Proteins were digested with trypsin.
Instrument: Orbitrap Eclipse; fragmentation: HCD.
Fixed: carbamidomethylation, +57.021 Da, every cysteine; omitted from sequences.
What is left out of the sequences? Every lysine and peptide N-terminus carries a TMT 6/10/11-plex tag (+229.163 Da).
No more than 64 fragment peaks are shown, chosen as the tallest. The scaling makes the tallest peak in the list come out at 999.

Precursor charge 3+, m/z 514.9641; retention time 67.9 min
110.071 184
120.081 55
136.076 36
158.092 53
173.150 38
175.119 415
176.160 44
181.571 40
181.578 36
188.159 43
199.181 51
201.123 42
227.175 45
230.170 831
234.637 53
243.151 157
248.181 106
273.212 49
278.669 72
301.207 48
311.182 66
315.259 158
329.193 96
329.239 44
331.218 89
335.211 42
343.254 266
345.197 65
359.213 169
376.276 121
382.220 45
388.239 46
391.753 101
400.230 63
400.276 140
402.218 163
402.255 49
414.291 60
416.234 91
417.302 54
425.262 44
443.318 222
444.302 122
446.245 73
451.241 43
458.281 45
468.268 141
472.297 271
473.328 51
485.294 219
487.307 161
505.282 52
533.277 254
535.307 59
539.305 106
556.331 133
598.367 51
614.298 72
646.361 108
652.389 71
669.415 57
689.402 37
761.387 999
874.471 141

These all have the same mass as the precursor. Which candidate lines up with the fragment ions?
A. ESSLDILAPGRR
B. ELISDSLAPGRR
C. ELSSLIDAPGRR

Final answer: A, ESSLDILAPGRR. Count the b and y ions that match: 16 for A, 12 for B and 10 for C.

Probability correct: 99%
Annotated peaks: 761.387 = b5 | 230.170 = whole tag | 175.119 = y1 | 533.277 = b3 | 485.294 = y4 | 359.213 = b1 | 243.151 = y4^2+ | 468.268 = y4-NH3 | 874.471 = b6 | 556.331 = y5 | 646.361 = b4 | 539.305 = y5-NH3 | 391.753 = y7^2+ | 331.218 = y2 | 446.245 = b2 | 278.669 = y5^2+ | 652.389 = y6-NH3 | 311.182 = PGR internal | 669.415 = y6 | 234.637 = y4-NH3^2+ | 158.092 = y1-NH3 | 505.282 = a3 | 199.181 = IL-CO internal | 388.239 = y3 | 382.220 = APGR internal | 227.175 = IL internal | 201.123 = SL internal | 335.211 = y6^2+